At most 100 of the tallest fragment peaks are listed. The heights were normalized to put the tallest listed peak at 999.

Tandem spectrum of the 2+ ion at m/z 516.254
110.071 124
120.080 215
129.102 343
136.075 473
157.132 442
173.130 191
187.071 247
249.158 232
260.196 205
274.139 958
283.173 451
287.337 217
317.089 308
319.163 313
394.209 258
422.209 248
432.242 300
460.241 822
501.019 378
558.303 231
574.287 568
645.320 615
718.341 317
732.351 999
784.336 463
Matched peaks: y(7) = 732.351; y(4) = 460.241; y(6) = 645.320; y(5) = 574.287; y(1)-18 = 129.102; b(2) = 187.071
Assignment: EGLSANPSEK
Probability correct: 99%
Also possible: nothing close
Modifications: none | Monoisotopic mass: 1030.4931 Da | Cleavages seen: 5 of 9 | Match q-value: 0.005 | Observed mass: 1030.493 Da | Order taken from the database: E1-G2, P7-K10

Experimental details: The sample was sourced from Arabidopsis thaliana. Experimental condition: material: leaf; extract: anti-GFP immunoprecipitate, on-bead tryptic digest. Protease: trypsin. Instrument for these spectra: LTQ Orbitrap.